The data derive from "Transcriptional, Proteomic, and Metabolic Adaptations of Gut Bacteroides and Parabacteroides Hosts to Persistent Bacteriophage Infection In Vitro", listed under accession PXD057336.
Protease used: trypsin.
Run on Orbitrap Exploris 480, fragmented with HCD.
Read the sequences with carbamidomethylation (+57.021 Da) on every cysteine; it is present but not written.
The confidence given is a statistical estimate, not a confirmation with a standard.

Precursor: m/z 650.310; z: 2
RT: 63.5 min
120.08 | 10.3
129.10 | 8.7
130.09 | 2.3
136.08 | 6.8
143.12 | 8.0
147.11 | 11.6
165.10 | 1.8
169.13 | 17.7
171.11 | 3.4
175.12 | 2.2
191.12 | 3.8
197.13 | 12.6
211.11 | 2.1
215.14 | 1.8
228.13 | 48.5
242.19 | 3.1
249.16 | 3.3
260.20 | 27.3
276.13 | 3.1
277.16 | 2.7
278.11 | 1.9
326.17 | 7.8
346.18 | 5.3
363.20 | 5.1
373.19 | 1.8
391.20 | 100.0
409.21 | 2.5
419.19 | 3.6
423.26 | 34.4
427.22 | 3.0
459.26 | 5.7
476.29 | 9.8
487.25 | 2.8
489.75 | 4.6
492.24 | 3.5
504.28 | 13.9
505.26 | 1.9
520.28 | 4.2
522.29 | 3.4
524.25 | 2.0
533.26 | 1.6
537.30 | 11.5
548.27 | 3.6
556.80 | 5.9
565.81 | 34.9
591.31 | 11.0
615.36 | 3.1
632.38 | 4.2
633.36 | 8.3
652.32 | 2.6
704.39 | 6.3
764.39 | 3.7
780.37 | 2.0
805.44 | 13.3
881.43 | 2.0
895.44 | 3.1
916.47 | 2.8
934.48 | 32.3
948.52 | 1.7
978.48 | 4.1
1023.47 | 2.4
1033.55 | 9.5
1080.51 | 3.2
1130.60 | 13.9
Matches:
* FSSPTQFMAQR (0.90)
PTMs: none
Calculated mass: 1298.6078 Da
Explained intensity: 23%
Bond coverage: 7 of 10
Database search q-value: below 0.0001
Peaks accounted for: a4 = 391.20, imm F = 120.08, y8^2 = 489.75, y8 = 978.48, b4 = 419.19, y5 = 652.32, y1 = 175.12, y9-18^2 = 524.25, y6 = 780.37, y7 = 881.43, y4 = 505.26, y9^2 = 533.26
Likely also present: AVPVETIVETSR [z=2] - b2 = 171.11, y4 = 492.24, y5 = 591.31, y6 = 704.39, y7 = 805.44, y8 = 934.48, y9 = 1033.55, y10 = 1130.60